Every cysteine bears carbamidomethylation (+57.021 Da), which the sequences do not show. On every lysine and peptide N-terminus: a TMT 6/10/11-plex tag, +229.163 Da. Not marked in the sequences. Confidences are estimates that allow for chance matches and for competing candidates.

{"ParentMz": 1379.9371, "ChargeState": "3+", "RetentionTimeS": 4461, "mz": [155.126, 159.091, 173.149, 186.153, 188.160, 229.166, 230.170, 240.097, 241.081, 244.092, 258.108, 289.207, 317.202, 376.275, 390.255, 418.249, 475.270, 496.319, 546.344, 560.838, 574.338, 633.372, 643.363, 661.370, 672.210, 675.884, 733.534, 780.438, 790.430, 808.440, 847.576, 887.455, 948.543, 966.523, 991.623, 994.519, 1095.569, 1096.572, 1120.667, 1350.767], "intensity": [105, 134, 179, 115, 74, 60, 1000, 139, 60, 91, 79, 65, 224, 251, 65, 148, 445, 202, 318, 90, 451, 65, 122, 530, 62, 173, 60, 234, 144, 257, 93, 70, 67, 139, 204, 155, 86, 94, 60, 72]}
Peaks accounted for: 376.275 = y1, 733.534 = y2, 847.576 = y3, 991.623 = y5, 496.319 = y5^2, 1120.667 = y6, 560.838 = y6^2, 1350.767 = y8, 675.884 = y8^2, 317.202 = b1, 418.249 = b2, 475.270 = b3, 574.338 = b4, 661.370 = b5, 808.440 = b6, 994.519 = b7, 1095.569 = b8, 643.363 = b5-H2O, 790.430 = b6-H2O, 289.207 = a1, 390.255 = a2, 546.344 = a4, 633.372 = a5, 966.523 = a7, 240.097 = EQ-H2O internal, 244.092 = QD internal, 258.108 = EQ internal, 159.091 = Imm-W, 230.170 = whole tag, 1096.572 = b8+i
Proposed sequence: STGVSFWTQDS(+79.97)DENEQEQQS(+79.97)DTEEGSNKK
Assignment confidence: highly likely
Next best: STGVSFWT(+79.97)QDS(+79.97)DENEQEQQSDTEEGSNKK (less likely)
Localization is not certain.
Chemical formula: C157[13C]12H262N41[15N]3O72P2; Monoisotopic mass: 4136.7982 Da; Precursor error: -2.1 ppm; Matched intensity: 85%; Backbone bonds with an ion: 14 of 28; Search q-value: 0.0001; Organism: Homo sapiens; Observed mass: 4136.789 Da

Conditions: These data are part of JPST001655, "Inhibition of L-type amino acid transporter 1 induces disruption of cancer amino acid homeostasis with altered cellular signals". Source species: Homo sapiens. Proteolysis: trypsin. Instrument for these spectra: Q Exactive.